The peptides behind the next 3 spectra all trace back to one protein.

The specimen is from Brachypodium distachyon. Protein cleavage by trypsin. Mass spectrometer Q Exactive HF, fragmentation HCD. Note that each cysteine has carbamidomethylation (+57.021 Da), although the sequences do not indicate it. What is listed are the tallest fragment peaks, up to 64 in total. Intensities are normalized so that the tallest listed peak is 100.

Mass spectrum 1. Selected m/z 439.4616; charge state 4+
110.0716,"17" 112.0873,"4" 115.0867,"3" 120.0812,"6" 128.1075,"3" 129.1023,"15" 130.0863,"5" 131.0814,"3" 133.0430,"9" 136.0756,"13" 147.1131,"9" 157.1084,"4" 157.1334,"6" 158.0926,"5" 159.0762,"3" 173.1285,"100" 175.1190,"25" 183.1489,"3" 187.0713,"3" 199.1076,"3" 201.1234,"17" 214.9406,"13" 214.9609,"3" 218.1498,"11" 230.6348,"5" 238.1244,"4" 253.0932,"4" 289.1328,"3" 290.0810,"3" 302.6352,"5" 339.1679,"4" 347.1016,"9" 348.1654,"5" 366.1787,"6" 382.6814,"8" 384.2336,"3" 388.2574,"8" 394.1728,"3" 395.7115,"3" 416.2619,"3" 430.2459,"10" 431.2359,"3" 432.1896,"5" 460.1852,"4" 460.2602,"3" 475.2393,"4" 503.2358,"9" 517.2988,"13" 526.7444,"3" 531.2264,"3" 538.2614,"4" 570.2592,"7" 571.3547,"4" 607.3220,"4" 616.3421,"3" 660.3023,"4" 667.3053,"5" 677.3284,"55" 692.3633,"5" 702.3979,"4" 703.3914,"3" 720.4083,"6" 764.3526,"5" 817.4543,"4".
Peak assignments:
110.07,imm H
112.09,imm R-NH3
136.08,imm Y
157.11,y1-H2O
158.09,y1-NH3
175.12,y1
230.63,y3++
253.09,b2
348.17,b3-H2O
366.18,b3
460.26,y3
475.24,a4
503.24,b4
526.74,y9++
570.26,y10++
Shortlist:
1) HDLHISAYGEGN(+0.98)ERR, 95%

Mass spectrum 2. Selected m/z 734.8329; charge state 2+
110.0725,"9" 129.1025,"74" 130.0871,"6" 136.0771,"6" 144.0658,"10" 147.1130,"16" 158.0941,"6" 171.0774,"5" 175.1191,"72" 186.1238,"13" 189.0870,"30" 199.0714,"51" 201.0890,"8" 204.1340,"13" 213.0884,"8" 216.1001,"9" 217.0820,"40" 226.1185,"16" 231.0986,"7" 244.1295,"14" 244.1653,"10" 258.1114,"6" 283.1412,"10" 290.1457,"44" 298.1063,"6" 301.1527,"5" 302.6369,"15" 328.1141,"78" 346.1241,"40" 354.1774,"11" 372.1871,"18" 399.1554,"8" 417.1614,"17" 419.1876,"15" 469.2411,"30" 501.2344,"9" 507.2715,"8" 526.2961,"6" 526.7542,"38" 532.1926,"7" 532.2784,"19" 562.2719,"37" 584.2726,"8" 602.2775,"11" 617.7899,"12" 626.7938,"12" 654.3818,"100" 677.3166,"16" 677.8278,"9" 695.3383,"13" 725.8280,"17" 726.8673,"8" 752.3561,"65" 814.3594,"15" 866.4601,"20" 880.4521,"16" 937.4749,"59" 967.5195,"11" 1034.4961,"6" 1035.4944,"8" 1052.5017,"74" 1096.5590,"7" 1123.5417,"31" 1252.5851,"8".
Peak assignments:
136.08,imm Y
158.09,y1-NH3
175.12,y1
186.12,GK internal
189.09,a2
199.07,b2-H2O
201.09,EA internal
213.09,TE-H2O internal
217.08,b2
231.10,TE internal
290.15,y2
301.15,N(+0.98)GK internal
328.11,b3-H2O
346.12,b3
372.19,AN(+0.98)GK internal
399.16,b4-H2O
417.16,b4
419.19,y3
469.24,y8++
526.75,y9++
532.19,b5
532.28,y4
562.27,y10++
617.79,y11-H2O++
626.79,y11++
677.32,y12++
695.34,y5
725.83,p-H2O++
752.36,y6
880.45,y7
937.47,y8
1034.50,y9-H2O
1052.50,y9
1123.54,y10
1252.59,y11
Shortlist:
1) DTEAN(+0.98)GKGYLEDR, 99%

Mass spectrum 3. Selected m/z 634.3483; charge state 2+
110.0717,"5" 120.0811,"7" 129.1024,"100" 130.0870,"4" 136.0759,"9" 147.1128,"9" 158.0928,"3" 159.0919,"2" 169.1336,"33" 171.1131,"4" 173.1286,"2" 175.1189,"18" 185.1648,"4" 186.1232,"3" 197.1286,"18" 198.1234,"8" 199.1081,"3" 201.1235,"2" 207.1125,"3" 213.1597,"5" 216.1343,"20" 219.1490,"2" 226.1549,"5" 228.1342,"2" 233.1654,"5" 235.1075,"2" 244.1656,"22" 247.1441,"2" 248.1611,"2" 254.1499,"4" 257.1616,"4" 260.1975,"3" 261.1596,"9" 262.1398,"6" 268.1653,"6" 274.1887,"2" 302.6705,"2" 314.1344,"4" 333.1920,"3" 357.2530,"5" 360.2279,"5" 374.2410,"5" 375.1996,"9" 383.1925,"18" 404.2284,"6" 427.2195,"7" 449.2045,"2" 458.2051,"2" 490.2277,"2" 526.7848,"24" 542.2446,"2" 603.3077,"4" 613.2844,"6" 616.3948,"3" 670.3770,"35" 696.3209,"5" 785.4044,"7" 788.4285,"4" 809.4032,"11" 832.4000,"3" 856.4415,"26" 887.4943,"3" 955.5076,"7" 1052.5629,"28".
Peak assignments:
129.10,y1-H2O
130.09,y1-NH3
147.11,y1
198.12,b2-H2O
199.11,b2-NH3
216.13,b2
226.15,y2-H2O
244.17,y2
268.17,PVA internal
314.13,PSE internal
357.25,y3
383.19,b8-NH3++
427.22,PSEL internal
526.78,y10++
670.38,y6
785.40,y7
856.44,y8
955.51,y9
1052.56,y10
Shortlist:
1) SKPVADPSELPK, 99%

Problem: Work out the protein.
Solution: Glutamine synthetase (LOC100842712, I1J2T4).

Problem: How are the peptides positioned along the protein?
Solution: SKPVADPSELPK (99-110), HDLHISAYGEGNERR (335-349), DTEANGKGYLEDR (378-390).

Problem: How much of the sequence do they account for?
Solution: Together they cover 40 out of 430 residues (9%).